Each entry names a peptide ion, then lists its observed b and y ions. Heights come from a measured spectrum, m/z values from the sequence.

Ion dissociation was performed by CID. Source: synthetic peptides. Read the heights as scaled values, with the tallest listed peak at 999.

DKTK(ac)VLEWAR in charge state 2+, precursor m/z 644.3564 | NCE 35
244.129	180 <b_2>
246.156	80 <y_2>
345.177	80 <b_3>
432.235	480 <y_3>
472.272	20 <y_7++>
515.282	160 <b_4>
522.795	110 <y_8++>
561.278	559 <y_4>
586.843	999 <y_9++>
614.351	280 <b_5>
674.362	999 <y_5>
727.435	190 <b_6>
773.430	869 <y_6>
856.477	210 <b_7>
943.536	679 <y_7>
1042.557	80 <b_8>
1044.584	999 <y_8>
1113.594	100 <b_9>

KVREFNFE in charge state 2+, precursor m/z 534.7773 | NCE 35
295.129	280 <y_2>
330.695	20 <b_5++>
384.272	80 <b_3>
387.716	90 <b_6++>
409.172	40 <y_3>
421.196	10 <y_6++>
461.251	999 <b_7++>
470.730	160 <y_7++>
513.314	110 <b_4>
556.240	20 <y_4>
660.383	120 <b_5>
685.283	10 <y_5>
774.426	330 <b_6>
841.384	160 <y_6>
921.494	80 <b_7>
940.452	170 <y_7>

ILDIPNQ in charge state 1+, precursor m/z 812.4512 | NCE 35
261.119	20 <y_2>
342.202	30 <b_3>
358.172	999 <y_3>
455.286	30 <b_4>
471.256	40 <y_4>
552.339	20 <b_5>
586.283	20 <y_5>
666.382	60 <b_6>